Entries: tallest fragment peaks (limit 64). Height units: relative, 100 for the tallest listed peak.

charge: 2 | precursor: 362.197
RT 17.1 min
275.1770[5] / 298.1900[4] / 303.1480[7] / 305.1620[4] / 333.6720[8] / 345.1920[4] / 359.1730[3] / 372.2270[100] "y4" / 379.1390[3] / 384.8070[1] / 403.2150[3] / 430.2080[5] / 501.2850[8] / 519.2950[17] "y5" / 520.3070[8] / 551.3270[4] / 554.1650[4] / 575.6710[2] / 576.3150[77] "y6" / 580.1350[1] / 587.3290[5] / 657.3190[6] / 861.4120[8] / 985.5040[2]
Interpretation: FGFPAGK (confidence 0.95)
Calculated mass: 722.3752 Da; Matched intensity: 67%; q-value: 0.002; Order taken from the database: P4-K7

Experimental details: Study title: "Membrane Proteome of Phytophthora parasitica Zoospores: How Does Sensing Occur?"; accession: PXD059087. Organism: Phytophthora nicotianae. Sample conditions: material: zoospore flagella membrane fraction; time: zoospore stage; medium: V8 liquid medium, then 2% water agar for 7 days, zoospores released in water; extract: membrane-enriched (Mem-PER), SDS-PAGE gel band in-gel tryptic digest. Enzymatic digestion was performed using trypsin. Instrument: timsTOF Pro.